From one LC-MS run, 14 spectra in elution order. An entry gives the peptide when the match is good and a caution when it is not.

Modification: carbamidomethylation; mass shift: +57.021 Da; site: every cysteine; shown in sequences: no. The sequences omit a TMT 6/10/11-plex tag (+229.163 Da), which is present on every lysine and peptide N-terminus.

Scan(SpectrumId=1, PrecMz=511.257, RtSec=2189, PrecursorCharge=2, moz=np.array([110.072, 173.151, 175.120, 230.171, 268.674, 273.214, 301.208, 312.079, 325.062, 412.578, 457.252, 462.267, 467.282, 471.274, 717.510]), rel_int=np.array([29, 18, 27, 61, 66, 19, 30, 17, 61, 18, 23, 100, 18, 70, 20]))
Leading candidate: no reliable match

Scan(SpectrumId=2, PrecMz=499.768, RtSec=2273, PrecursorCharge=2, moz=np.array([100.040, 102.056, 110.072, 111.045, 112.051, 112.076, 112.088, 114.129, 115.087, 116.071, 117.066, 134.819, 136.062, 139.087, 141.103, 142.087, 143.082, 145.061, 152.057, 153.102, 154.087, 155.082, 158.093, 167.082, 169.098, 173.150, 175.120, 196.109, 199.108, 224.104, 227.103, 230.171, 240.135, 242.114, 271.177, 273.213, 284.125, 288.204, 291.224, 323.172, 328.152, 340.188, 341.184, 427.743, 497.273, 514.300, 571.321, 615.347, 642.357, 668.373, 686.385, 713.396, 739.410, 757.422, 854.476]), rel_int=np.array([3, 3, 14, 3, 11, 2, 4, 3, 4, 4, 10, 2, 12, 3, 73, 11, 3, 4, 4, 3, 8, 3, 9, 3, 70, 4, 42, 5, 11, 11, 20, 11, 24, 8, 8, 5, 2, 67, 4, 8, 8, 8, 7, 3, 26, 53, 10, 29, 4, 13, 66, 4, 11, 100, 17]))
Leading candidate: unidentified

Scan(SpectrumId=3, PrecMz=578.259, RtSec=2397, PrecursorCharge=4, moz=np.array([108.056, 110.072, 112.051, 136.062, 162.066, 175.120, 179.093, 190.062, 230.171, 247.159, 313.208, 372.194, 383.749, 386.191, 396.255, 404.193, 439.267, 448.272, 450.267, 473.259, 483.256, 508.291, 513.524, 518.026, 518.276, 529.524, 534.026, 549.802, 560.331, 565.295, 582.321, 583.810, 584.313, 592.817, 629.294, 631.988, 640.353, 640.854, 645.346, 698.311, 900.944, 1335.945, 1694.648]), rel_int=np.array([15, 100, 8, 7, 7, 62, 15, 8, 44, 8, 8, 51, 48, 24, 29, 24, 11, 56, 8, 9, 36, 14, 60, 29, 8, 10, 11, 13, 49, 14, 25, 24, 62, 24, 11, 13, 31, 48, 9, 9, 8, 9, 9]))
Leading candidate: no reliable match

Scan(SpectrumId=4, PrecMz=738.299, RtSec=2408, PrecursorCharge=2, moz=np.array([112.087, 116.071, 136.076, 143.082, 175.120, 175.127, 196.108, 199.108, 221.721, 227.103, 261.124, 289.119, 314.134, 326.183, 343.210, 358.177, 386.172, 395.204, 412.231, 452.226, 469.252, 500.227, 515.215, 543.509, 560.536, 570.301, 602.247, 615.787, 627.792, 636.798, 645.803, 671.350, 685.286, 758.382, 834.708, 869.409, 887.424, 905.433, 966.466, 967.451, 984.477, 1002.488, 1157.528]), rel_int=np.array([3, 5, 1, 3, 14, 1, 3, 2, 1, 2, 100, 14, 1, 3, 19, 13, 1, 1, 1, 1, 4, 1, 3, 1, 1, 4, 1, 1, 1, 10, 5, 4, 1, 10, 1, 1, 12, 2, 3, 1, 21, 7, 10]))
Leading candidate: no peptide assigned

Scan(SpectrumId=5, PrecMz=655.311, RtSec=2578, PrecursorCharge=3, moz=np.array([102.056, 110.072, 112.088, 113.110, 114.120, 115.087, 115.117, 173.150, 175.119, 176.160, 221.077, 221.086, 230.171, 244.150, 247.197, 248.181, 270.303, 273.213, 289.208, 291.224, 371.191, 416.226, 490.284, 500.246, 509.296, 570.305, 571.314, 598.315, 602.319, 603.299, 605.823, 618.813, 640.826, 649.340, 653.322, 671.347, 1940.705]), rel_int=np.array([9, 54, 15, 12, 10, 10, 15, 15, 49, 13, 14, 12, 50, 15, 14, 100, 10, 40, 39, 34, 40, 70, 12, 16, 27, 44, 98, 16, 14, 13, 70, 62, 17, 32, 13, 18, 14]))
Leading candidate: no peptide assigned

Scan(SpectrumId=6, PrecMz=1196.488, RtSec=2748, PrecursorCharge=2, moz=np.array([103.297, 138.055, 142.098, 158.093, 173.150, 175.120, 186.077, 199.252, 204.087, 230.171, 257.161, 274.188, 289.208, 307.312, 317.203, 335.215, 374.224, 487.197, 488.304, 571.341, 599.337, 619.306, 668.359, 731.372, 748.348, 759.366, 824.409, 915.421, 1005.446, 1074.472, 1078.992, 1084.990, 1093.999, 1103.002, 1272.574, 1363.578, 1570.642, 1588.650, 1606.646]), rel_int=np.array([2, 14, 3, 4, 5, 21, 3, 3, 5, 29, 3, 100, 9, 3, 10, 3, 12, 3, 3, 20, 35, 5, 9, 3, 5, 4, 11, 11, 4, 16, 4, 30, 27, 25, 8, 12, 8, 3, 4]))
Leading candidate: none found

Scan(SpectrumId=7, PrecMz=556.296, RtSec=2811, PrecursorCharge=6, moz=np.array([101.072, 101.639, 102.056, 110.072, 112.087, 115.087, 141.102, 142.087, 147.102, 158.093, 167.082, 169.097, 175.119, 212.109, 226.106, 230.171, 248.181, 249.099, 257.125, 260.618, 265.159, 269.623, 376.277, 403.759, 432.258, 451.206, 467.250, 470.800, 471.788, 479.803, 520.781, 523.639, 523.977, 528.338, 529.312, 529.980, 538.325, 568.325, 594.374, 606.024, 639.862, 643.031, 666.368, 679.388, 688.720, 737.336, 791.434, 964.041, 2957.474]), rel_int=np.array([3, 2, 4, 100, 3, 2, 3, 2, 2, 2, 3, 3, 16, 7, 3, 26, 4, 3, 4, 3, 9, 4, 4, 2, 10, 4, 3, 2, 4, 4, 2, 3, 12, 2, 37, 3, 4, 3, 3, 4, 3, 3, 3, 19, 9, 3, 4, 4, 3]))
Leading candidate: unknown

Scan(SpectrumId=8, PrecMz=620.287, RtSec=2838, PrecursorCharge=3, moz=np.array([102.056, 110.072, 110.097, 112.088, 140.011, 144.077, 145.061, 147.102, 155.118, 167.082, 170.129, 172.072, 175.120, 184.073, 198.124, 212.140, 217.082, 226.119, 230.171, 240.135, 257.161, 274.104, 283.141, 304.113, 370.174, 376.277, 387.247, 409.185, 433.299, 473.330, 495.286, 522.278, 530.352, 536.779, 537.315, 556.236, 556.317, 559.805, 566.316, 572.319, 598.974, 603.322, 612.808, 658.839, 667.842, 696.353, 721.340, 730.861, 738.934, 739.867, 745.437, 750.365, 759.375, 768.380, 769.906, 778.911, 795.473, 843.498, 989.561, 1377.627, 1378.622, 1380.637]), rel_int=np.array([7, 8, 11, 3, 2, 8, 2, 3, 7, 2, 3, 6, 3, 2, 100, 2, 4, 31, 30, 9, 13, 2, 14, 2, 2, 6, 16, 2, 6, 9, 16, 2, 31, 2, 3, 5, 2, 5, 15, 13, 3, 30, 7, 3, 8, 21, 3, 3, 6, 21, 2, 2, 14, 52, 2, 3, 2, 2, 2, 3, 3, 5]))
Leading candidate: no confident match

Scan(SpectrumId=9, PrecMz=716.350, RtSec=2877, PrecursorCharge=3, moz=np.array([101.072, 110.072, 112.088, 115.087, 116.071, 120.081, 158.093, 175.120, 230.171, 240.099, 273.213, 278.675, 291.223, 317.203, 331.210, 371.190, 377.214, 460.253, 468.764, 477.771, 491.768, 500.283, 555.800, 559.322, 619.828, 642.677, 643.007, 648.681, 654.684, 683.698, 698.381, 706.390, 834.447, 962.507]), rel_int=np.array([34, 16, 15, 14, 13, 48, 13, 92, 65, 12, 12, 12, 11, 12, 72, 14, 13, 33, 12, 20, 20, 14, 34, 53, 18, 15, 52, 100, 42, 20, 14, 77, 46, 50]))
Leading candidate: unknown

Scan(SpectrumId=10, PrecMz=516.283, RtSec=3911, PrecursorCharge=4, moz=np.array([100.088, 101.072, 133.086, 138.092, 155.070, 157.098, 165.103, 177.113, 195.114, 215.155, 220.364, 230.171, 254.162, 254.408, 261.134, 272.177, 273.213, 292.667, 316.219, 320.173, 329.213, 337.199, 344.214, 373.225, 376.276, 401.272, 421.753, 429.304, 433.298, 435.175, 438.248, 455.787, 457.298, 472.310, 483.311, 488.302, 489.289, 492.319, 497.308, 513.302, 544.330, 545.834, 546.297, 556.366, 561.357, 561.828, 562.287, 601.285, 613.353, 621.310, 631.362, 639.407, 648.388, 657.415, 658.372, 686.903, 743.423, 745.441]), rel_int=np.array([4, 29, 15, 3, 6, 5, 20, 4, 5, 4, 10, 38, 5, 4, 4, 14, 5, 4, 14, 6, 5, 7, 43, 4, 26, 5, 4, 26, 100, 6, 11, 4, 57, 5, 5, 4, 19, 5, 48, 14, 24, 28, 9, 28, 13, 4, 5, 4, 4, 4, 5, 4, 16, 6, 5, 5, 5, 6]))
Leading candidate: unidentified

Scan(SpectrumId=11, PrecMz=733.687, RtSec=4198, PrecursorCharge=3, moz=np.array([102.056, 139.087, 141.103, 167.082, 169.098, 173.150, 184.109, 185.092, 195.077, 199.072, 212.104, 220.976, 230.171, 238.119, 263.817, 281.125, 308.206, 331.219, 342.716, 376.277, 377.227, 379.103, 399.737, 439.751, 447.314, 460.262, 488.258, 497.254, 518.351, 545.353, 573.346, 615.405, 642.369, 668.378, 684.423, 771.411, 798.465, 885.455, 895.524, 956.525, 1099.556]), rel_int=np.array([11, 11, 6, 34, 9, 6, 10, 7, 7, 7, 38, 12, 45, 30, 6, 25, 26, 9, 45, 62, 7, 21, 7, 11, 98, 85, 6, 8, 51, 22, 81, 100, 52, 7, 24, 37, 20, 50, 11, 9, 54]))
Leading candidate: unassigned

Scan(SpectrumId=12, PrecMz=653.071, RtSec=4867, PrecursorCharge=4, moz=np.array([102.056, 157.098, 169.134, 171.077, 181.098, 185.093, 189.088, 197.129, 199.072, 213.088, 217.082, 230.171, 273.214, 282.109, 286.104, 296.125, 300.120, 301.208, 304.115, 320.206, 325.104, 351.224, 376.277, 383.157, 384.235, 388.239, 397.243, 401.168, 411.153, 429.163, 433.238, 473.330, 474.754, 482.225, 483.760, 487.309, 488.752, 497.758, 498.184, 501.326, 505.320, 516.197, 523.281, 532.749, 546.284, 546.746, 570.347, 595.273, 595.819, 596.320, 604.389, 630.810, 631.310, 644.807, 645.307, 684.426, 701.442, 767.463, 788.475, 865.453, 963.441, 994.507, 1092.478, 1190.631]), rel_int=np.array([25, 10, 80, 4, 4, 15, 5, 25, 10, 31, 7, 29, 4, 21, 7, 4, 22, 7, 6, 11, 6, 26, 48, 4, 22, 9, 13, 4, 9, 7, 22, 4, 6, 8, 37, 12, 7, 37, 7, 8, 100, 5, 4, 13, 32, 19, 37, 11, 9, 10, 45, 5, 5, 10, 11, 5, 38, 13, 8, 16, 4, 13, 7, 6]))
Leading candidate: none found

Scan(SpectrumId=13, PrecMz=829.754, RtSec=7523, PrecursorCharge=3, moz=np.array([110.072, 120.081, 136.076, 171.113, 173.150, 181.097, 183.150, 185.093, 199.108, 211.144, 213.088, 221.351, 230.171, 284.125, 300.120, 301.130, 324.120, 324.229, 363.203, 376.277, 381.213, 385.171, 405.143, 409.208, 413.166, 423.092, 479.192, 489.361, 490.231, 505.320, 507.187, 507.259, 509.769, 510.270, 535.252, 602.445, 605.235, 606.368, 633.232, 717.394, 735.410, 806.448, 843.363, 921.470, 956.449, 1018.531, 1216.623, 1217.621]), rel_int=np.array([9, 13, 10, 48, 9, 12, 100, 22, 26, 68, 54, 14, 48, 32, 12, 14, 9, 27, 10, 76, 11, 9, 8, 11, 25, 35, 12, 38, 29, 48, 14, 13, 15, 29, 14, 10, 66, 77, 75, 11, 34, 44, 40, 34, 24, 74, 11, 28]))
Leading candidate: none found

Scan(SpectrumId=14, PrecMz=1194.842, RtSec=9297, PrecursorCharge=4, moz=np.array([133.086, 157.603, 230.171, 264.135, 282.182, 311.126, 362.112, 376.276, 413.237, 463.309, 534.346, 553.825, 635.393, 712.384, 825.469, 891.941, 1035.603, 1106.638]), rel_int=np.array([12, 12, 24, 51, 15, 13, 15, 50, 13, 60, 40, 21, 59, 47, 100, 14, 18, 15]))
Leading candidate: no confident match

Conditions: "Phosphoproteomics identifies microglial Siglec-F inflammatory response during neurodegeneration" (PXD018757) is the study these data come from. Biological source: Mus musculus. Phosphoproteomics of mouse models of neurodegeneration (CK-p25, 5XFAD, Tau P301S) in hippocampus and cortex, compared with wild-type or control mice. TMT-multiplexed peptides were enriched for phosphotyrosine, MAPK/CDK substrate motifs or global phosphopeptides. Recorded for this sample: method: TMT labelled, phosphopeptide enrichment, LC-MS/MS. Proteins were cut into peptides with trypsin. How were the ions fragmented? By HCD.